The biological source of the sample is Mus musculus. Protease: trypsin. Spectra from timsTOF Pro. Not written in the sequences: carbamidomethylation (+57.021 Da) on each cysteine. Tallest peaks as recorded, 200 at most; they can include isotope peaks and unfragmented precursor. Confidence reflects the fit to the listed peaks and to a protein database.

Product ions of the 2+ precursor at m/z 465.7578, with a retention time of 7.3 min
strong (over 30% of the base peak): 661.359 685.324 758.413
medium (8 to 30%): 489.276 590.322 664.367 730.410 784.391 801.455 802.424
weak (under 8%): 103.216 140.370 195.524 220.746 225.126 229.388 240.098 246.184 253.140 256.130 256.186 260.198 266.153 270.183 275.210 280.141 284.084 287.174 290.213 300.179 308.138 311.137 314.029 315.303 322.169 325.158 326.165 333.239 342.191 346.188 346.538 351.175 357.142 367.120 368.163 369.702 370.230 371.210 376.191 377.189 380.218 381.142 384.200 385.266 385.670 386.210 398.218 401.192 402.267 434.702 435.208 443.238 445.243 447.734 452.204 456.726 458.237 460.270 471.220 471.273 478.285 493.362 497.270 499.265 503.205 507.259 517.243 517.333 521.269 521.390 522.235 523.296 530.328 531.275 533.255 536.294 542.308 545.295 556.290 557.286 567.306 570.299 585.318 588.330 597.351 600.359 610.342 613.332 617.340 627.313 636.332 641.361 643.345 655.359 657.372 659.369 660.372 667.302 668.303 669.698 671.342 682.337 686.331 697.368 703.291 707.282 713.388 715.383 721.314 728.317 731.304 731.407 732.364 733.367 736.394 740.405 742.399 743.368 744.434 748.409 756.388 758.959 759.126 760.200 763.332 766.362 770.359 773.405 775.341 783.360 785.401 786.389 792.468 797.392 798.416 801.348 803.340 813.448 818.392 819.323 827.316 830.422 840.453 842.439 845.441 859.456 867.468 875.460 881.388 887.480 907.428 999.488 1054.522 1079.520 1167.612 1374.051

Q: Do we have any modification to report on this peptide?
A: Yes, it bears acetylation on the N-terminus.

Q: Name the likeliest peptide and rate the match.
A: [Acetyl]-SGQRVDVK
Match probability: 0.90

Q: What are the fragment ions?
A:
m/z 460.27: y4
m/z 744.43: y6
m/z 801.46: y7
m/z 570.30: b5
m/z 685.32: b6
m/z 784.39: b7
m/z 300.18: y5-NH3++
m/z 668.30: b6-NH3
m/z 686.33: b6 iso1
m/z 785.40: b7 iso1

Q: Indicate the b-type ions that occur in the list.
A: b5, b6 and b7.